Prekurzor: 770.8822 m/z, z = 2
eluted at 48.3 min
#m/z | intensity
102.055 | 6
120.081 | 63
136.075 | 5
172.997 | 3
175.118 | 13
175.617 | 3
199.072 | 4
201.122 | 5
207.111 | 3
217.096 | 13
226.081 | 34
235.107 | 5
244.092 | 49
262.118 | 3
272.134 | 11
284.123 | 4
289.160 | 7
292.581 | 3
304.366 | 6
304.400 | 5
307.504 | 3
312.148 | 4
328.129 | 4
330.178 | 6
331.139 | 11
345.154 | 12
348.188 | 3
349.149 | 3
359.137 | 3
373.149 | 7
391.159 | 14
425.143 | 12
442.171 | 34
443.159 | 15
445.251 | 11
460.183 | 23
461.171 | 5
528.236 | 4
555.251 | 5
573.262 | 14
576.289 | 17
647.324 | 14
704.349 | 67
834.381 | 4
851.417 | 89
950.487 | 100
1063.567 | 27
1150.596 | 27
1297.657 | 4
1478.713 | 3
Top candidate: ENFSIVFGAMGVNR (almost certain, 99%)
Formula: C68H105N19O20S | Precursor mass error: -0.4 ppm | Intensity explained: 83% | Bond coverage: 11 of 13 | Protein match: Vacuolar proton pump subunit B (PCOR1329_LOCUS85538, A0ABN9YG72) | Location: 199-212 | Precursor neutral mass: 1539.750 Da | Order not fixed by the main ion series: E1-N2, G11-V12
Peak assignments:
- y1, 175.118
- y2, 289.160
- y4, 445.251
- y5, 576.289
- y6, 647.324
- y7, 704.349
- y8, 851.417
- y9, 950.487
- y10, 1063.567
- y11, 1150.596
- y12, 1297.657
- b2, 244.092
- b3, 391.159
- y2-17, 272.134
- y8-17, 834.381
- b2-18, 226.081
- b3-18, 373.149
- b4-18, 460.183
- b4-17, 461.171
- b5-18, 573.262
- a1, 102.055
- int(SI), 201.122
- int(FS-28), 207.111
- int(FS-18), 217.096
- int(FS), 235.107
- int(NF), 262.118
- int(FSI-18), 330.178
- int(NFS-18), 331.139
- int(FSI), 348.188
- int(NFS), 349.149
- F immonium, 120.081

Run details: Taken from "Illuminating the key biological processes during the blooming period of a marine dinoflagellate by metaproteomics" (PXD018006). Organism: Prorocentrum donghaiense. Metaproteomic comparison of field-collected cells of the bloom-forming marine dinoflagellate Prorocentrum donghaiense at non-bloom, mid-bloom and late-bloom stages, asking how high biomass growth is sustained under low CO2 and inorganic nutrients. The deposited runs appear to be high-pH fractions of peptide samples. Conditions of this sample: material: cells (field phytoplankton); setting: coastal sea, dinoflagellate bloom area; extract: tryptic peptides, high-pH reversed-phase fraction. Proteins were subjected to digestion with trypsin. Instrument and fragmentation method: Q Exactive HF, HCD.